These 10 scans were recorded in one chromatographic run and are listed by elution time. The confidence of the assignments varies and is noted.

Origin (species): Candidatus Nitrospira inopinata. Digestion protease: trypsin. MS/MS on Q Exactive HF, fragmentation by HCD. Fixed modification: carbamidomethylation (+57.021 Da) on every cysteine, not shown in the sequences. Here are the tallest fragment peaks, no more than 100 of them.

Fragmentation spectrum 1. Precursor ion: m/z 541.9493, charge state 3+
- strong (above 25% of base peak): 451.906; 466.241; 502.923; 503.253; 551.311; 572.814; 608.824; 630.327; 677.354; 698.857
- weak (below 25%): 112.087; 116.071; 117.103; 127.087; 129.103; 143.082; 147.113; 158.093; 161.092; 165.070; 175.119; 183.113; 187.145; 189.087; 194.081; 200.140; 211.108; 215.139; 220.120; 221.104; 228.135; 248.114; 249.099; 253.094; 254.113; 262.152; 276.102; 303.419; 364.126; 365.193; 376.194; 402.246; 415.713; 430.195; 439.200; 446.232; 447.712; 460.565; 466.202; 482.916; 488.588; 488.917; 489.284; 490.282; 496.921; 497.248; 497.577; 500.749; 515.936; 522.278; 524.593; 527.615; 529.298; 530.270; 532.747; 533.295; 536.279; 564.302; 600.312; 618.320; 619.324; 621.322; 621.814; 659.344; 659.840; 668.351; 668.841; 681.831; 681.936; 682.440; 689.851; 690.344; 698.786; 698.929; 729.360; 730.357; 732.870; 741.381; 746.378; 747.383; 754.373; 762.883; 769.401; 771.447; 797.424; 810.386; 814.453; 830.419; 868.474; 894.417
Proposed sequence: VQHDSSRGPSK[+43.0058]GGIR [0.85]
Source protein: Glutamate dehydrogenase (gdhA, A0A0S4KV11) | Species: Candidatus Nitrospira | Precursor neutral mass: 1622.826 Da
Assignments: [(175.119, "y1"), (402.246, "y4"), (814.453, "y8"), (529.298, "y10^2"), (572.814, "y11^2"), (630.327, "y12^2"), (698.857, "y13^2"), (466.241, "y13^3"), (762.883, "y14^2"), (228.135, "b2"), (365.193, "b3"), (810.386, "b7"), (158.093, "y1-17"), (797.424, "y8-17"), (564.302, "y11-17^2"), (621.322, "y12-18^2"), (621.814, "y12-17^2"), (689.851, "y13-18^2"), (690.344, "y13-17^2"), (754.373, "y14-17^2"), (211.108, "b2-17"), (200.140, "a2"), (536.279, "precursor-17^3"), (112.087, "imm R-17")]

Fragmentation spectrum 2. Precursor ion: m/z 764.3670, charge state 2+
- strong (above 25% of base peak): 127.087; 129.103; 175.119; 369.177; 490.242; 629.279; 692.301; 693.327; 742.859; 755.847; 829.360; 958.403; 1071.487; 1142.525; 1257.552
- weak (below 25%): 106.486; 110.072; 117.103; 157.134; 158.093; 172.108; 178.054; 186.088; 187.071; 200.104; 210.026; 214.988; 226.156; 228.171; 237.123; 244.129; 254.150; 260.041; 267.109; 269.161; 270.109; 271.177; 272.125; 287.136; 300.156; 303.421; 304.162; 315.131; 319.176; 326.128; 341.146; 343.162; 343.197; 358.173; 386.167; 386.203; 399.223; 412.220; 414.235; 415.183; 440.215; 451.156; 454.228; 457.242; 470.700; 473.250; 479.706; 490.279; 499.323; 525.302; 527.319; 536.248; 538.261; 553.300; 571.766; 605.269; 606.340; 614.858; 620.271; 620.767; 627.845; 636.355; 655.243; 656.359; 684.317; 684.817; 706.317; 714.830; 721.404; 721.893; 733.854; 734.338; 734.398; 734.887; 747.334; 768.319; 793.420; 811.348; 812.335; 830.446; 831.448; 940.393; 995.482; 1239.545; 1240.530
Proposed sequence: VK[+43.0058]DAIEHSDWER [0.90]
Source protein: Dihydrolipoamide acetyltransferase component of pyruvate dehydrogenase complex (NITINOP_0947, A0A0S4KWC8) | Species: Candidatus Nitrospira | Precursor neutral mass: 1526.719 Da
Assignments: [(175.119, "y1"), (304.162, "y2"), (490.242, "y3"), (605.269, "y4"), (692.301, "y5"), (829.360, "y6"), (415.183, "y6^2"), (958.403, "y7"), (479.706, "y7^2"), (1071.487, "y8"), (536.248, "y8^2"), (1142.525, "y9"), (571.766, "y9^2"), (1257.552, "y10"), (629.279, "y10^2"), (714.830, "y11^2"), (271.177, "b2"), (386.203, "b3"), (457.242, "b4"), (158.093, "y1-17"), (287.136, "y2-17"), (811.348, "y6-18"), (812.335, "y6-17"), (940.393, "y7-18"), (470.700, "y7-18^2"), (1239.545, "y10-18"), (1240.530, "y10-17"), (620.271, "y10-18^2"), (620.767, "y10-17^2"), (706.317, "y11-17^2"), (254.150, "b2-17"), (369.177, "b3-17"), (440.215, "b4-17"), (553.300, "b5-17"), (755.847, "precursor-17^2"), (187.071, "int. DA"), (267.109, "int. EH"), (300.156, "int. DAI"), (358.173, "int. K[+43.0058]DA"), (110.072, "imm H")]

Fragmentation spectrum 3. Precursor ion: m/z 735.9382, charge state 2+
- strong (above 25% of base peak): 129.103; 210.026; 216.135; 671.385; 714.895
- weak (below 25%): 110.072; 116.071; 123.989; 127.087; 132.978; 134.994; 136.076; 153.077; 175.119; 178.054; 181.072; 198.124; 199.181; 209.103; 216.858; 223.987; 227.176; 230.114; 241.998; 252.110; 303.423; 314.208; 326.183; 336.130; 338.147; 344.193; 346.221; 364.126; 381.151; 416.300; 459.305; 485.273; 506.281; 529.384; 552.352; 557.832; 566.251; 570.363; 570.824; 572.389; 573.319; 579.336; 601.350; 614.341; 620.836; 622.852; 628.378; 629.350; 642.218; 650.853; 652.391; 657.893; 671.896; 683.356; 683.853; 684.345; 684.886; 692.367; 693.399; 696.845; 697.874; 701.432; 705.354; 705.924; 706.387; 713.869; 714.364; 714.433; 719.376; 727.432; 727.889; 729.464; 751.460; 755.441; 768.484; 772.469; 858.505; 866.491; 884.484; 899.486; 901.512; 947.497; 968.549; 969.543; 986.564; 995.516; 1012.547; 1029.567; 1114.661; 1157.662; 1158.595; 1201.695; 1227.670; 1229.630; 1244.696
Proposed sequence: LISKQEAEIIK[+43.0058]R [0.90]
Source protein: ATP citrate lyase, alpha subunit (aclA, A0A0S4KLD0) | Species: Candidatus Nitrospira | Precursor neutral mass: 1469.862 Da
Assignments: [(175.119, "y1"), (346.221, "y2"), (459.305, "y3"), (572.389, "y4"), (701.432, "y5"), (772.469, "y6"), (901.512, "y7"), (1029.567, "y8"), (1157.662, "y9"), (579.336, "y9^2"), (1244.696, "y10"), (622.852, "y10^2"), (227.176, "b2"), (314.208, "b3"), (570.363, "b5"), (899.486, "b8"), (755.441, "y6-17"), (884.484, "y7-17"), (1012.547, "y8-17"), (506.281, "y8-18^2"), (570.824, "y9-17^2"), (1227.670, "y10-17"), (614.341, "y10-17^2"), (552.352, "b5-18"), (199.181, "a2"), (326.183, "int. SKQ-18"), (344.193, "int. SKQ")]

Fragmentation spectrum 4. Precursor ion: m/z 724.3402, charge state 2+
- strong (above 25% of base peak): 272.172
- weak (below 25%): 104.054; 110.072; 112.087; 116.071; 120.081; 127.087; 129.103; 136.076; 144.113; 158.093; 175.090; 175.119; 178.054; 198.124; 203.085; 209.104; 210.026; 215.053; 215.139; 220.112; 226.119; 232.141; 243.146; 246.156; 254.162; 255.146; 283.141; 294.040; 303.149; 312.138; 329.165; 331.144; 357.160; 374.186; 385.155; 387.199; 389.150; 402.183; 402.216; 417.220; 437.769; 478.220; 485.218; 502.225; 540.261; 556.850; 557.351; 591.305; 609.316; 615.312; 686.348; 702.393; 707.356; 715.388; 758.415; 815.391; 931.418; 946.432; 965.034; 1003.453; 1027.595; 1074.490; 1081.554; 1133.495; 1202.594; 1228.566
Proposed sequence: AMK[+43.0058]AGMEALDDPR [0.90]
Source protein: ATP citrate lyase, alpha subunit (aclA, A0A0S4KLD0) | Species: Candidatus Nitrospira | Precursor neutral mass: 1446.666 Da
Assignments: [(175.119, "y1"), (272.172, "y2"), (387.199, "y3"), (502.225, "y4"), (615.312, "y5"), (686.348, "y6"), (815.391, "y7"), (1003.453, "y9"), (1074.490, "y10"), (203.085, "b2"), (374.186, "b3"), (158.093, "y1-17"), (254.162, "y2-18"), (255.146, "y2-17"), (1228.566, "y11-17"), (357.160, "b3-17"), (485.218, "b5-17"), (175.090, "a2"), (243.146, "int. K[+43.0058]A"), (303.149, "int. MK[+43.0058]"), (389.150, "int. AGME"), (104.054, "imm M"), (112.087, "imm R-17")]

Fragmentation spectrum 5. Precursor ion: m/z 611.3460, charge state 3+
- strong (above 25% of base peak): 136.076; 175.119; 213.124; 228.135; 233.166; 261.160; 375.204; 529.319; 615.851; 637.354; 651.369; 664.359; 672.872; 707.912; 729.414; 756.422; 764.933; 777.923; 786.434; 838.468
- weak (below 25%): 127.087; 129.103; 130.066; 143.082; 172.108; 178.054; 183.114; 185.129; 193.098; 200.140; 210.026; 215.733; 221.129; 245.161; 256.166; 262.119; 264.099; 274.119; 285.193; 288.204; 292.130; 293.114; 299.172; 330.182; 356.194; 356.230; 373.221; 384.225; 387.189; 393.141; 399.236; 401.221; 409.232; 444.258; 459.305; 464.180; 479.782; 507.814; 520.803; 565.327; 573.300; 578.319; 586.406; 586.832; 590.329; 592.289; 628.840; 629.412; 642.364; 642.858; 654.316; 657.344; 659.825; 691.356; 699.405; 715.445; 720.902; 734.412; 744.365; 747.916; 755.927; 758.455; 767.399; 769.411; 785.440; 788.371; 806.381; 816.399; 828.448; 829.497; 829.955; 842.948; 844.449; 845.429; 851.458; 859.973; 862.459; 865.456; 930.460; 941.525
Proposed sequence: LFNLATDVIK[+43.0058]QGGTRR [0.90]
Source protein: Vitamin B12-dependent ribonucleotide reductase (nrdZ, A0A0S4KWR8) | Species: Candidatus Nitrospira | Precursor neutral mass: 1831.016 Da
Assignments: [(175.119, "y1"), (479.782, "y8^2"), (529.319, "y9^2"), (586.832, "y10^2"), (637.354, "y11^2"), (672.872, "y12^2"), (729.414, "y13^2"), (786.434, "y14^2"), (859.973, "y15^2"), (261.160, "b2"), (375.204, "b3"), (657.344, "y6-17"), (828.448, "y7-17"), (941.525, "y8-17"), (520.803, "y9-17^2"), (578.319, "y10-17^2"), (628.840, "y11-17^2"), (664.359, "y12-17^2"), (720.902, "y13-17^2"), (777.923, "y14-17^2"), (851.458, "y15-17^2"), (642.364, "b6-18"), (233.166, "a2"), (299.172, "int. NLA"), (387.189, "int. ATDV")]

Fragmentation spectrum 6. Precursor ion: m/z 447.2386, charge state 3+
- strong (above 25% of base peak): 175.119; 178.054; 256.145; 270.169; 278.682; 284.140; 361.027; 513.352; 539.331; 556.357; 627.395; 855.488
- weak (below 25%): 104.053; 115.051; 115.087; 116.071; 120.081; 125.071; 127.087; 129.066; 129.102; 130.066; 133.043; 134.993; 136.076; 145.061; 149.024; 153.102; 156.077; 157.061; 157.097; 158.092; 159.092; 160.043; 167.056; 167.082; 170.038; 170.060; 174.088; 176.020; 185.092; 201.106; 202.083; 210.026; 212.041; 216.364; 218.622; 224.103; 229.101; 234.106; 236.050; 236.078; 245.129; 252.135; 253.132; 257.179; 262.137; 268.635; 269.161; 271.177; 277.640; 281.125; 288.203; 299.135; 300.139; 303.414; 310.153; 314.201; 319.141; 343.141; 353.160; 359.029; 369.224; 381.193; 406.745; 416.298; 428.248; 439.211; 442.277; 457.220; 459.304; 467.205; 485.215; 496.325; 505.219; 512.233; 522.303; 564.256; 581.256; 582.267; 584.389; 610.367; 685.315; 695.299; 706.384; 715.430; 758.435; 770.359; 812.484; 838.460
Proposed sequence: GGSPWPMAPK[+43.0058]LR [0.90]
Source protein: Hemerythrin-like domain-containing protein (NITINOP_0167, A0A0S4KLA6) | Species: Candidatus Nitrospira | Precursor neutral mass: 1338.694 Da
Assignments: [(175.119, "y1"), (288.203, "y2"), (459.304, "y3"), (556.357, "y4"), (278.682, "y4^2"), (627.395, "y5"), (314.201, "y5^2"), (758.435, "y6"), (855.488, "y7"), (428.248, "y7^2"), (115.051, "b2"), (202.083, "b3"), (299.135, "b4"), (485.215, "b5"), (582.267, "b6"), (158.092, "y1-17"), (271.177, "y2-17"), (442.277, "y3-17"), (539.331, "y4-17"), (270.169, "y4-17^2"), (610.367, "y5-17"), (838.460, "y7-17"), (281.125, "b4-18"), (467.205, "b5-18"), (564.256, "b6-18"), (695.299, "b7-18"), (174.088, "a3"), (457.220, "a5"), (145.061, "int. GS"), (157.097, "int. SP-28"), (167.082, "int. SP-18"), (185.092, "int. SP"), (201.106, "int. PM-28"), (229.101, "int. PM"), (256.145, "int. PW-28"), (269.161, "int. PK[+43.0058]"), (284.140, "int. PW"), (300.139, "int. PMA"), (381.193, "int. PWP"), (512.233, "int. PWPM"), (104.053, "imm M"), (159.092, "imm W")]

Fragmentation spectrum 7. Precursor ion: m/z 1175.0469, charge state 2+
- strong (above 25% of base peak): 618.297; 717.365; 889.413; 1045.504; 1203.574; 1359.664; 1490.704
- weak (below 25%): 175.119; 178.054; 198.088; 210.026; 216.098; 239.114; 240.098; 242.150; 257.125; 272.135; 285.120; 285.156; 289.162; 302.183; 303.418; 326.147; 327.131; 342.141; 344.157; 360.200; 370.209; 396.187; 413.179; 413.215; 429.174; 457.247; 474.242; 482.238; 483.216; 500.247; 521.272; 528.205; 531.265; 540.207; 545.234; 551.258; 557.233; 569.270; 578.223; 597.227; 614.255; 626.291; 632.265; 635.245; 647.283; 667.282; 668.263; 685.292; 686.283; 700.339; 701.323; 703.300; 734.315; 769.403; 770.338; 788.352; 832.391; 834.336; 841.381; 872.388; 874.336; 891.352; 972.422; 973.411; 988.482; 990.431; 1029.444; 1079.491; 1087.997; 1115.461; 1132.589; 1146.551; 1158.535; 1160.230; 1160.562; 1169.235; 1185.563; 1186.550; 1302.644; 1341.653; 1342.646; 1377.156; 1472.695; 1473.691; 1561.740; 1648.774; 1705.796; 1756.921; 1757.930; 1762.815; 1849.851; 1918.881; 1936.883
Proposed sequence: [+43.0058]-LQQSSGGSAMGVGTGVGDVSGNANR [0.55]
Precursor neutral mass: 2348.079 Da
Assignments: [(175.119, "y1"), (289.162, "y2"), (360.200, "y3"), (474.242, "y4"), (531.265, "y5"), (618.297, "y6"), (717.365, "y7"), (832.391, "y8"), (889.413, "y9"), (988.482, "y10"), (1045.504, "y11"), (1146.551, "y12"), (1203.574, "y13"), (1302.644, "y14"), (1359.664, "y15"), (1490.704, "y16"), (1561.740, "y17"), (1648.774, "y18"), (1705.796, "y19"), (1762.815, "y20"), (1849.851, "y21"), (1936.883, "y22"), (285.156, "b2"), (413.215, "b3"), (500.247, "b4"), (701.323, "b7"), (788.352, "b8"), (990.431, "b10"), (272.135, "y2-17"), (700.339, "y7-17"), (872.388, "y9-17"), (1185.563, "y13-18"), (1186.550, "y13-17"), (1341.653, "y15-18"), (1342.646, "y15-17"), (1472.695, "y16-18"), (1473.691, "y16-17"), (1918.881, "y22-18"), (1087.997, "y24-18^2"), (396.187, "b3-17"), (482.238, "b4-18"), (483.216, "b4-17"), (569.270, "b5-18"), (626.291, "b6-18"), (770.338, "b8-18"), (841.381, "b9-18"), (972.422, "b10-18"), (973.411, "b10-17"), (1029.444, "b11-18"), (198.088, "int. QS-18"), (216.098, "int. QS"), (257.125, "int. QQ"), (326.147, "int. QQS-18"), (344.157, "int. QQS")]

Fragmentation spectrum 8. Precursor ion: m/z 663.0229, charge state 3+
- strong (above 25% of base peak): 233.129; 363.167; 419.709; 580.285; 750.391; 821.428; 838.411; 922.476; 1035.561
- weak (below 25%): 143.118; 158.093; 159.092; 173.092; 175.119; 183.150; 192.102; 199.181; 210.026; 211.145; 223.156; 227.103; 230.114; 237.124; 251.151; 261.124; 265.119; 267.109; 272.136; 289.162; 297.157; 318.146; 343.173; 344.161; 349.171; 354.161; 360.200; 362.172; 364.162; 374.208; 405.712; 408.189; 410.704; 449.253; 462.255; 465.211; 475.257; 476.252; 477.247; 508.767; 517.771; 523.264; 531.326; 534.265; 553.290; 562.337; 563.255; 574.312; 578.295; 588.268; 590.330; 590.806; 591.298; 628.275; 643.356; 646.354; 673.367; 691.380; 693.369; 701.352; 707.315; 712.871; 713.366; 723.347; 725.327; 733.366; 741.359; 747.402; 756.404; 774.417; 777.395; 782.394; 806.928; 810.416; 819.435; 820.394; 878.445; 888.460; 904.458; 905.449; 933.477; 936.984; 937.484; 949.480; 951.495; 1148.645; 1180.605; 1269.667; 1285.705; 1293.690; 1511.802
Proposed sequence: LPYTPEHLITAGIGYANR with an M+1 precursor [0.99]
Source protein: Putative Iron(III) dicitrate transport protein FecA (NITINOP_1884, A0A0S4KUJ1) | Species: Candidatus Nitrospira | Precursor neutral mass: 1986.047 Da (M+1 peak)
Assignments: [(175.119, "y1"), (289.162, "y2"), (360.200, "y3"), (523.264, "y4"), (580.285, "y5"), (693.369, "y6"), (750.391, "y7"), (821.428, "y8"), (922.476, "y9"), (1035.561, "y10"), (1148.645, "y11"), (1285.705, "y12"), (643.356, "y12^2"), (1511.802, "y14"), (756.404, "y14^2"), (806.928, "y15^2"), (888.460, "y16^2"), (936.984, "y17^2"), (211.145, "b2"), (374.208, "b3"), (475.257, "b4"), (701.352, "b6"), (838.411, "b7"), (419.709, "b7^2"), (951.495, "b8"), (476.252, "b8^2"), (1293.690, "b12"), (158.093, "y1-17"), (272.136, "y2-17"), (343.173, "y3-17"), (563.255, "y5-17"), (733.366, "y7-17"), (904.458, "y9-18"), (905.449, "y9-17"), (747.402, "y14-18^2"), (820.394, "b7-18"), (410.704, "b7-18^2"), (933.477, "b8-18"), (574.312, "b10-18^2"), (183.150, "a2"), (810.416, "a7"), (173.092, "int. TA"), (223.156, "int. HL-28"), (227.103, "int. PE"), (230.114, "int. TAG"), (233.129, "int. PY-28"), (237.124, "int. YT-28"), (251.151, "int. HL"), (261.124, "int. PY"), (265.119, "int. YT"), (267.109, "int. EH"), (344.161, "int. PYT-18"), (362.172, "int. PYT"), (364.162, "int. PEH"), (465.211, "int. TPEH"), (477.247, "int. PEHL"), (588.268, "int. PYTPE"), (590.330, "int. PEHLI"), (691.380, "int. PEHLIT"), (725.327, "int. PYTPEH"), (937.484, "y17^2 M+1")]

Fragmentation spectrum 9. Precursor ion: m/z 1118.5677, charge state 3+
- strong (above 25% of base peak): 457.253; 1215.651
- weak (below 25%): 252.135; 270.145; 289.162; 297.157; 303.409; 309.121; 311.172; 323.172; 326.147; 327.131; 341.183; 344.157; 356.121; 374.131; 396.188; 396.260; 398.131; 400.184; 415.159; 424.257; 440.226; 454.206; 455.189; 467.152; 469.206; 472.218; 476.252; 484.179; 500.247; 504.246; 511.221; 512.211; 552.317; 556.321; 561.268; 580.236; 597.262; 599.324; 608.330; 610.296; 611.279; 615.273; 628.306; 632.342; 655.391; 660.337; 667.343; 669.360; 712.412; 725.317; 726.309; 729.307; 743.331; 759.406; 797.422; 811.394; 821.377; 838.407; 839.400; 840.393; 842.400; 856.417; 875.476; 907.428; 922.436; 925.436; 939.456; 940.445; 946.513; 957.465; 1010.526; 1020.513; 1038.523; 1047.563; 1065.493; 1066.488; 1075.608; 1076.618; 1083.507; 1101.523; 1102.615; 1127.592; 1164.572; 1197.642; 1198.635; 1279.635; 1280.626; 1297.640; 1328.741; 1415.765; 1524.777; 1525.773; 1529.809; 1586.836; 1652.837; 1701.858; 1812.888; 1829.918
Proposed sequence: QSQQGVDITGSPVGGIQN[+0.9840]GNSIPATAYGVVPANR [0.90]
Source protein: Putative Iron(III) dicitrate transport protein FecA (NITINOP_1884, A0A0S4KUJ1) | Species: Candidatus Nitrospira | Precursor neutral mass: 3352.681 Da
Assignments: [(289.162, "y2"), (457.253, "y4"), (556.321, "y5"), (655.391, "y6"), (712.412, "y7"), (875.476, "y8"), (946.513, "y9"), (1047.563, "y10"), (1215.651, "y12"), (608.330, "y12^2"), (1328.741, "y13"), (1415.765, "y14"), (1529.809, "y15"), (1586.836, "y16"), (1701.858, "y17"), (1829.918, "y18"), (344.157, "b3"), (472.218, "b4"), (628.306, "b6"), (743.331, "b7"), (856.417, "b8"), (957.465, "b9"), (1101.523, "b11"), (1297.640, "b13"), (1524.777, "b16"), (1652.837, "b17"), (440.226, "y4-17"), (1197.642, "y12-18"), (1198.635, "y12-17"), (599.324, "y12-18^2"), (1812.888, "y18-17"), (1020.513, "y21-17^2"), (326.147, "b3-18"), (327.131, "b3-17"), (454.206, "b4-18"), (455.189, "b4-17"), (512.211, "b5-17"), (610.296, "b6-18"), (611.279, "b6-17"), (725.317, "b7-18"), (726.309, "b7-17"), (838.407, "b8-18"), (939.456, "b9-18"), (940.445, "b9-17"), (1083.507, "b11-18"), (1279.635, "b13-18"), (1280.626, "b13-17"), (252.135, "int. PAT-18"), (270.145, "int. PAT"), (311.172, "int. PVGG"), (341.183, "int. GSPV"), (374.131, "int. N[+0.9840]GNS"), (400.184, "int. QGVD"), (415.159, "int. QN[+0.9840]GN"), (424.257, "int. PVGGI"), (504.246, "int. PATAY"), (552.317, "int. PVGGIQ"), (561.268, "int. PATAYG"), (1525.773, "b16 M+1")]

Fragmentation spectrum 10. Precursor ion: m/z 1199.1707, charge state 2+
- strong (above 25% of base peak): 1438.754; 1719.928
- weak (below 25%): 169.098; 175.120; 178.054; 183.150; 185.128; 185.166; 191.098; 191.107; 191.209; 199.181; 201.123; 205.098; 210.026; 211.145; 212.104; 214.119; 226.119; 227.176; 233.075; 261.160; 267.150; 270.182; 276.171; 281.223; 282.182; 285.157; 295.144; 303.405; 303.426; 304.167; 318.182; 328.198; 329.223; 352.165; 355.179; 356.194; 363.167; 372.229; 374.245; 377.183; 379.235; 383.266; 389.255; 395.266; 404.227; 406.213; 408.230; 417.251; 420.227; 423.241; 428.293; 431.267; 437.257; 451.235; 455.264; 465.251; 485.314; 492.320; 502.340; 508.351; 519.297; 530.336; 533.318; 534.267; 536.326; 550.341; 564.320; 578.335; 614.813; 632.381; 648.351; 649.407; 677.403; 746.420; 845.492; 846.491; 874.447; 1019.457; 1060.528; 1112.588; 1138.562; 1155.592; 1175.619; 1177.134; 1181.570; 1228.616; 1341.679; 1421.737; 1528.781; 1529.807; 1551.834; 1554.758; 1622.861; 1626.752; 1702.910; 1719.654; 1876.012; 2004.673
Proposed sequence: ILFFGVPAIPLPAWPELMAGTR with an M+1 precursor [0.99]
Source protein: Putative Efflux transporter, membrane fusion protein (NITINOP_0488, A0A0S4KQK5) | Species: Candidatus Nitrospira | Precursor neutral mass: 2396.327 Da (M+1 peak)
Assignments: [(175.120, "y1"), (404.227, "y4"), (648.351, "y6"), (874.447, "y8"), (1060.528, "y9"), (1228.616, "y11"), (614.813, "y11^2"), (1438.754, "y13"), (1551.834, "y14"), (1622.861, "y15"), (1719.928, "y16"), (1876.012, "y18"), (227.176, "b2"), (374.245, "b3"), (578.335, "b5"), (677.403, "b6"), (845.492, "b8"), (1421.737, "y13-17"), (1702.910, "y16-17"), (199.181, "a2"), (550.341, "a5"), (649.407, "a6"), (169.098, "int. PA"), (183.150, "int. IP-28"), (185.128, "int. AI"), (205.098, "int. FG"), (211.145, "int. IP"), (261.160, "int. LF"), (267.150, "int. FF-28"), (282.182, "int. PAI"), (295.144, "int. FF"), (304.167, "int. FGV"), (352.165, "int. FFG"), (355.179, "int. PAW"), (379.235, "int. PAIP"), (395.266, "int. AIPL"), (408.230, "int. LFF"), (451.235, "int. FFGV"), (465.251, "int. LFFG"), (492.320, "int. PAIPL"), (846.491, "b8 M+1")]